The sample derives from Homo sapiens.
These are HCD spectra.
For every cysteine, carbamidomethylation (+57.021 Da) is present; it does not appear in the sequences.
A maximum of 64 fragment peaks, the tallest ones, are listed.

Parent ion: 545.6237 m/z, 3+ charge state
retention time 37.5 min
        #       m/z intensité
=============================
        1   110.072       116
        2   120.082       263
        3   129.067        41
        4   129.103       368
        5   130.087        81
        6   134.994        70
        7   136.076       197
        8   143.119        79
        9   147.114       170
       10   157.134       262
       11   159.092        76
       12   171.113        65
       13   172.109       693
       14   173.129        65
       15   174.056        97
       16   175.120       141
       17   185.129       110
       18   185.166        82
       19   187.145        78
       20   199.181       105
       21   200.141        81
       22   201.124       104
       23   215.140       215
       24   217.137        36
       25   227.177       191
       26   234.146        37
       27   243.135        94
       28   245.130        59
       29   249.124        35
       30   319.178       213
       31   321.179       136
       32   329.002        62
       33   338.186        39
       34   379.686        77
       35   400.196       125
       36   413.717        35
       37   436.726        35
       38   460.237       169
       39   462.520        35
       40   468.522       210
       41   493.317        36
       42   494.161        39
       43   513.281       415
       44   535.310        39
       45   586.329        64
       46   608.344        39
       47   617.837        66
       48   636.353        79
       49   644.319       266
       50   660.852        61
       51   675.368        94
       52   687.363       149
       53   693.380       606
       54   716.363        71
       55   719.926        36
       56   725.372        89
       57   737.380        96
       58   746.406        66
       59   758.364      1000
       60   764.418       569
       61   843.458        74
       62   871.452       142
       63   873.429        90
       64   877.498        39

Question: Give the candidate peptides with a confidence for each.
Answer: RQDLMNIAGTTLSSK, firm

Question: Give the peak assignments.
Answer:
b6	758.364
y7	693.380
y8	764.418
b4	513.281
y1-H2O	129.103
b5	644.319
internal IA-CO	157.134
internal TL	215.140
y1	147.114
b7	871.452
y3	321.179
b3	400.196
internal IA	185.129
internal LS	201.124
y7-H2O	675.368
y1-NH3	130.087
y6	636.353
internal TL-CO	187.145
b6^2	379.686
a7	843.458
y8-H2O	746.406
internal LS-CO	173.129
internal AG	129.067
y5	535.310
y9	877.498
y7-H2O^2	338.186
y2	234.146

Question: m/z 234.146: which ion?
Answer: m/z 234.146 is labelled y2, which refers to the last 2 residues (SK), charge 1+.

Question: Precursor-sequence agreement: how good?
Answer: Error in ppm: +2.1 (calculated m/z 545.6225).

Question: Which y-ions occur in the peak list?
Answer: y1, y2, y3, y5, y6, y7, y8 and y9.